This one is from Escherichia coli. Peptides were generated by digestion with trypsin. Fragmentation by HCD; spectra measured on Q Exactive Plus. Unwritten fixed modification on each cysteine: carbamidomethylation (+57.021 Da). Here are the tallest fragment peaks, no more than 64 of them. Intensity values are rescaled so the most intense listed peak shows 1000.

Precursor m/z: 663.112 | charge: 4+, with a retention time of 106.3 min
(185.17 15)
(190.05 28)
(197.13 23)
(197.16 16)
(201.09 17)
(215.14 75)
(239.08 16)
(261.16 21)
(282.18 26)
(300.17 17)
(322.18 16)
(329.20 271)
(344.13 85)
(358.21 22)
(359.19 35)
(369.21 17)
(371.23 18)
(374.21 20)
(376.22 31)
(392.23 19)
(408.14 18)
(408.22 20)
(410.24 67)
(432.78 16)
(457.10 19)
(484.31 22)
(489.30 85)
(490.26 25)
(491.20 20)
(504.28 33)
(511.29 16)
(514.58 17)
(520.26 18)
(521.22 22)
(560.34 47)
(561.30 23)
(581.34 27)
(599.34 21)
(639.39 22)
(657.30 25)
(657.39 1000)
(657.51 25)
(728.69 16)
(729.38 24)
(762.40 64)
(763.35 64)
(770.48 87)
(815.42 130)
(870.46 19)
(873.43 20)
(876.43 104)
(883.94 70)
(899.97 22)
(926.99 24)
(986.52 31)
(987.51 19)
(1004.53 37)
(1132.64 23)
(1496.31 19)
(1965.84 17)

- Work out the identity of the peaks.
  657.39 = y6 | 329.20 = y6++ | 770.48 = y7 | 344.13 = internal PMD | 489.30 = y4 | 215.14 = a2 | 883.94 = b15++ | 410.24 = internal PALQ | 762.40 = b6 | 560.34 = y5 | 1004.53 = b8 | 359.19 = y3-NH3 | 376.22 = y3 | 986.52 = b8-H2O | 581.34 = b5-H2O | 282.18 = internal IPA | 1132.64 = b9 | 639.39 = y6-H2O | 358.21 = y3-H2O | 521.22 = internal LDYE | 484.31 = b4 | 599.34 = b5 | 491.20 = internal PMDF | 873.43 = b7-H2O | 987.51 = b8-NH3 | 371.23 = b3 | 408.14 = internal DYE | 300.17 = b5++

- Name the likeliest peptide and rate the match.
  #1 ELKLDYELKPMDFSGIIPALQTK | 0.99